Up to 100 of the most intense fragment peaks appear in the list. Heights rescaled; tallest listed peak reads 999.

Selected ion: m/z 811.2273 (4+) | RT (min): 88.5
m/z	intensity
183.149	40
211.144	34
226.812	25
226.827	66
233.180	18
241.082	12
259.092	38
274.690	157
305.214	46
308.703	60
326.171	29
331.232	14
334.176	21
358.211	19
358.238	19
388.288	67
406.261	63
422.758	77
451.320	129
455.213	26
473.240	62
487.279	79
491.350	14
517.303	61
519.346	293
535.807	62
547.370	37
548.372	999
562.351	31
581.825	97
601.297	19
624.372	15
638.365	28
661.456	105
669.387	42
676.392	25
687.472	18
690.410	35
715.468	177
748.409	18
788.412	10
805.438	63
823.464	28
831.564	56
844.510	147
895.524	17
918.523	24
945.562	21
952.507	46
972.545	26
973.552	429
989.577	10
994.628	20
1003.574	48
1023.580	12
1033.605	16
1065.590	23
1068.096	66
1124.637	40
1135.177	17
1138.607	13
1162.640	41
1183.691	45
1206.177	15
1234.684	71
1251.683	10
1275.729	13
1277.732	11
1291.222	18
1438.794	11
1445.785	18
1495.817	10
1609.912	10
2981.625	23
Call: (+304.21)-TLPVEEPLFDQK(+304.21)ELYGIIPK(+304.21)
Confidence: almost certain
Modified residues: a TMTpro tag on the N-terminus, a TMTpro tag on K12 and a TMTpro tag on K20; Error: -0.9 ppm; Intensity explained: 77%; Bonds covered: 15 of 19; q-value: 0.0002; Taxon: Bdellovibrio bacteriovorus; Observed mass: 3240.880 Da
Peak annotations: 548.37 is y2, 973.55 is b6, 519.35 is b2, 715.47 is b4, 274.69 is y2++, 844.51 is b5, 451.32 is y1, 661.46 is y3, 1234.68 is b16++, 1068.10 is b13++, 406.26 is b1, 805.44 is int DQK(+304.21)E, 473.24 is int PLFD, 831.56 is y5, 1003.57 is b12++, 305.21 is tag ion, 1183.69 is b8, 1124.64 is b14++, 183.15 is int LP-CO, 259.09 is int EE, 690.41 is int QK(+304.21)E, 211.14 is int LP, 562.35 is int K(+304.21)E, 326.17 is int PVE, 823.46 is int FDQK(+304.21), 455.21 is int PVEE, 676.39 is int DQK(+304.21), 334.18 is int LYG, 945.56 is a6, 994.63 is y6, 601.30 is int PLFDQ, 358.21 is int PLF, 687.47 is a4, 1291.22 is b17++, 1445.79 is b10, 1135.18 is y14++, 1033.61 is int PLFDQK(+304.21), 1206.18 is b15++, 331.23 is y3++, 491.35 is a2, 241.08 is int EE-H2O

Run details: The sample comes from Bdellovibrio bacteriovorus HD100. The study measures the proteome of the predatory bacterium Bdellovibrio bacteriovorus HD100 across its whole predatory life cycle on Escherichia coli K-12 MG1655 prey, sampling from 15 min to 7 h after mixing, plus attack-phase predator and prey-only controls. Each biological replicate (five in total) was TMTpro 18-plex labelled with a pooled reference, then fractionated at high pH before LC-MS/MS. Conditions of this sample: strain: HD100 and K-12 MG1655; material: cell pellet; genotype: wild type; medium: Ca/HEPES buffer. The protein sample was treated with trypsin for digestion. Measured on Orbitrap Fusion Lumos.